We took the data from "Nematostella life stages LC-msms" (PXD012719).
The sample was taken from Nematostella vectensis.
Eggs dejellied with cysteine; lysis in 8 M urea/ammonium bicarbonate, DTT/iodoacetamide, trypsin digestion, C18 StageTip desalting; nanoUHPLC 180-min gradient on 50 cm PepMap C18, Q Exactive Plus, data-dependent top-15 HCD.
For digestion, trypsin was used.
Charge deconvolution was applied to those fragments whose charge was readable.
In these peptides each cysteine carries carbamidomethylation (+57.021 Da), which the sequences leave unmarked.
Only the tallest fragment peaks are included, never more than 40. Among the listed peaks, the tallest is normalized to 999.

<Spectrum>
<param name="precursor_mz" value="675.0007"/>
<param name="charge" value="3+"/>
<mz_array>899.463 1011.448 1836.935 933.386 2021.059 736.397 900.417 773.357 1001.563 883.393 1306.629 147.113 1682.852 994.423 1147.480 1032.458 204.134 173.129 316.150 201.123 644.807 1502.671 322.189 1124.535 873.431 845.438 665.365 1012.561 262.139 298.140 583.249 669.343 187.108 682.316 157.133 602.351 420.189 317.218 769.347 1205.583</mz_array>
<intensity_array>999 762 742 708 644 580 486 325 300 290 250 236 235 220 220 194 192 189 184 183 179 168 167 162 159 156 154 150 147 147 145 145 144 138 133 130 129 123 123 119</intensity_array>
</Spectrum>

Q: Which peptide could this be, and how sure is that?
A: KDHSDVSNQLYANYAIGK, 99%

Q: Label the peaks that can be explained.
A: 147.11 = y1; 187.11 = y2-NH3; 204.13 = y2; 317.22 = y3; 420.19 = int. ANYA; 583.25 = b5; 665.37 = y6; 682.32 = b6; 736.40 = y7; 769.35 = b7; 883.39 = b8; 899.46 = y8; 994.42 = b9-NH3; 1011.45 = b9; 1124.54 = b10